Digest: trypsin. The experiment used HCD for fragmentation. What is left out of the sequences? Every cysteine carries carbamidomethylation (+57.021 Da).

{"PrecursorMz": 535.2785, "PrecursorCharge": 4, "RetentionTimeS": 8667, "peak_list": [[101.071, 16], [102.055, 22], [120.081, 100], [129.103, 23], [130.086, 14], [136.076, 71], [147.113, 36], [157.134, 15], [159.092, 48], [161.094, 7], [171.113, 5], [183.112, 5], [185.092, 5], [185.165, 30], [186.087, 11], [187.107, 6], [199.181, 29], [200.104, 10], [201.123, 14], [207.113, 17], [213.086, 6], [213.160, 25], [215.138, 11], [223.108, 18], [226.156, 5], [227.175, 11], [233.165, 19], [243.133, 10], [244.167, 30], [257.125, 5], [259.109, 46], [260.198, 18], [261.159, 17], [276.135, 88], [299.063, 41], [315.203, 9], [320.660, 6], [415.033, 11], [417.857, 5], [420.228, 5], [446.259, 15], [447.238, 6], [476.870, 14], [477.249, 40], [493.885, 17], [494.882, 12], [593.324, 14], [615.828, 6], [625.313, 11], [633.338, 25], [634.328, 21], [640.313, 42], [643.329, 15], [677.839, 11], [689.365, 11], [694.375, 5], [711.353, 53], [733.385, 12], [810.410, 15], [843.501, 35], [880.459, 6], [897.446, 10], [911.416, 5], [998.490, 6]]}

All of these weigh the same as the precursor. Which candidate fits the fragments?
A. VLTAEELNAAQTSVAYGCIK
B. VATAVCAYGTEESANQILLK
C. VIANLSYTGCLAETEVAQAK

Choose A, VLTAEELNAAQTSVAYGCIK.

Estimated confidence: 0.99
Identified fragments: 101.071 -> Imm-Q, 102.055 -> Imm-E, 129.103 -> y1-H2O, 130.086 -> y1-NH3, 136.076 -> Imm-Y, 147.113 -> y1, 185.165 -> a2, 213.160 -> b2, 257.125 -> internal NAA, 260.198 -> y2, 320.660 -> y5++, 420.228 -> y3, 477.249 -> y4, 625.313 -> b6-H2O, 640.313 -> y5, 643.329 -> b6, 711.353 -> y6, 810.410 -> y7, 897.446 -> y8, 998.490 -> y9